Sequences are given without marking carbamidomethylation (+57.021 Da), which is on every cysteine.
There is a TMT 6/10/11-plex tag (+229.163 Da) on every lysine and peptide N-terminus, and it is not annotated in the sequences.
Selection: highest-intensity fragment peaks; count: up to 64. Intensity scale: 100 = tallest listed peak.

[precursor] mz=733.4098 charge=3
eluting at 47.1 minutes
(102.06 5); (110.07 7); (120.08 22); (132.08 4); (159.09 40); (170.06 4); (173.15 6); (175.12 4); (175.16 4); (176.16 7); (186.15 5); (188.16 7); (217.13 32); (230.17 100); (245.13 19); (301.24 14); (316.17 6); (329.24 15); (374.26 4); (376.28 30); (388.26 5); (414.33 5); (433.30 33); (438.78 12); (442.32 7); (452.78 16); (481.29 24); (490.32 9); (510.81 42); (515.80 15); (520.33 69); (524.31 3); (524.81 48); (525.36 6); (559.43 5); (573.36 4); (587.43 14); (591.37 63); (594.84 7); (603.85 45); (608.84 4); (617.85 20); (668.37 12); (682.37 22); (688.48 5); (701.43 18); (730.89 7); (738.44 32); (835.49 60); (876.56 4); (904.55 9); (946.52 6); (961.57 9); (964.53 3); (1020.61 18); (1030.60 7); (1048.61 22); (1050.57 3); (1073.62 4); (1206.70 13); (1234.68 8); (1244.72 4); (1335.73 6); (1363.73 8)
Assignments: 102.06 -> imm(E), 120.08 -> imm(F), 159.09 -> imm(W), 217.13 -> int. PF-CO, 230.17 -> tag ion, 245.13 -> int. PF, 316.17 -> int. PFA, 376.28 -> y1, 388.26 -> b3++, 433.30 -> y2, 452.78 -> b4++, 481.29 -> b5++, 515.80 -> b6-H2O++, 520.33 -> y3, 524.81 -> b6++, 559.43 -> a1, 573.36 -> y4-H2O, 587.43 -> b1, 591.37 -> y4, 608.84 -> b7-H2O++, 617.85 -> b7++, 682.37 -> b8++, 688.48 -> b2, 730.89 -> b9++, 738.44 -> y5, 835.49 -> y6, 876.56 -> a4, 904.55 -> b4, 946.52 -> y7-H2O, 961.57 -> b5, 964.53 -> y7, 1020.61 -> a6, 1030.60 -> b6-H2O, 1048.61 -> b6, 1234.68 -> b7, 1335.73 -> a8, 1363.73 -> b8
Candidate peptides:
  KTSEGSWEPFASGK (prob. 99%)
PTMs: only the fixed ones | Error: +4.0 ppm | Intensity explained: 74% | Bonds covered: 13 of 13 | Measured neutral mass: 2197.208 Da | Residues the ladder does not order: none

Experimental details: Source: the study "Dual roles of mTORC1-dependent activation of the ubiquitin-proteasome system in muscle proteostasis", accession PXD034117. Organism of origin: Mus musculus. Experimental condition: material: skeletal muscle. The digesting enzyme was trypsin. Analysis was carried out on Q Exactive HF.